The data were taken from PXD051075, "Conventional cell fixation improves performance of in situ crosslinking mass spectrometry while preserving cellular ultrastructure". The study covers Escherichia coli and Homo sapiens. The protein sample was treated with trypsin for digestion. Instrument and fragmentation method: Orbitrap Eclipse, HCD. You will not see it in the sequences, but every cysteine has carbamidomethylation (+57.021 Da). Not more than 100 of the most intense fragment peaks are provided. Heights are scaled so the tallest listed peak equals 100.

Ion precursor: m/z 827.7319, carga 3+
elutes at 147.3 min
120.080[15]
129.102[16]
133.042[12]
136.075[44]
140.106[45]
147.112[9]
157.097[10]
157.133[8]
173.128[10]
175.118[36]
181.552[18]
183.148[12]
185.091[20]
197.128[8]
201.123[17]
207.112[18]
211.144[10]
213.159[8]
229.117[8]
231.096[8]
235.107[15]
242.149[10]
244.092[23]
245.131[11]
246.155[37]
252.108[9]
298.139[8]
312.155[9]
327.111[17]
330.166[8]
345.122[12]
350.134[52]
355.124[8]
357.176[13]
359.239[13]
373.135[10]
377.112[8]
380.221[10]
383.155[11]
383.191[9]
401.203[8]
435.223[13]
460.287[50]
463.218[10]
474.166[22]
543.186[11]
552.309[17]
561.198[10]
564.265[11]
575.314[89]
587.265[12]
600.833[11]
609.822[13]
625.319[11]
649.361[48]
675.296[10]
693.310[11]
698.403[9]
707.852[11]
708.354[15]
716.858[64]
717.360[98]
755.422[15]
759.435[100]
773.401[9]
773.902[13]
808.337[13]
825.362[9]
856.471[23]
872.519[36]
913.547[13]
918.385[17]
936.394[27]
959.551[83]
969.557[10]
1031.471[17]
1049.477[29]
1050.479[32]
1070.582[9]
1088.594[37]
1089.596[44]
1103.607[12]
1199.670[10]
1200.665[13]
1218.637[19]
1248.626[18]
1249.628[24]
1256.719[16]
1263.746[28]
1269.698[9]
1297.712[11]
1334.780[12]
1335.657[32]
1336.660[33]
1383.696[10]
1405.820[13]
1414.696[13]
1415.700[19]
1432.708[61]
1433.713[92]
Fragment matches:
175.118: y1+
246.155: y2+
359.239: y3+
460.287: y4+
575.314: y5+
759.435: y6+
380.221: y6++
872.519: y7+
959.551: y8+
1088.594: y9+
1248.626: y10+
1335.657: y11+
1432.708: y12+
716.858: y12++
773.401: y13++
235.107: b2+
350.134: b3+
463.218: b4+
564.265: b5+
693.310: b6+
808.337: b7+
936.394: b8+
1049.477: b9+
1070.582: y9-H2O+
1414.696: y12-H2O+
707.852: y12-H2O++
675.296: b6-H2O+
918.385: b8-H2O+
1031.471: b9-H2O+
207.112: a2+
435.223: a4+
157.097: internal-PS-CO
173.128: internal-SL-CO
183.148: internal-LP-CO
185.091: internal-PS
201.123: internal-SL
211.144: internal-LP
229.117: internal-DL
231.096: internal-TE
242.149: internal-QL
244.092: internal-DQ
312.155: internal-DLT-H2O
327.111: internal-PSC-H2O
330.166: internal-DLT
345.122: internal-PSC
355.124: internal-EDQ-H2O
357.176: internal-DQL
373.135: internal-EDQ
377.112: internal-SCE
383.191: internal-K[Propionyl]DT-H2O
401.203: internal-K[Propionyl]DT
474.166: internal-PSCE
561.198: internal-PSCES
133.042: C(cam) immonium
136.075: Y immonium
708.354: y12-H2O++ isotope
717.360: y12++ isotope
773.902: y13++ isotope
1050.479: b9+ isotope
1089.596: y9+ isotope
1249.628: y10+ isotope
1336.660: y11+ isotope
1415.700: y12-H2O+ isotope
1433.713: y12+ isotope
Leading candidate: YADLTEDQLPSCESLK[Propionyl]DTIAR (confidence 0.90)
Mods: propionylation on K16; Chemical formula: C105H169N27O40S; Intensity explained: 76%; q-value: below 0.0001; From protein: Phosphoglycerate mutase 1 (PGAM1, P18669); Position in protein: 142-162; Organism: Homo sapiens; Observed mass: 2480.174 Da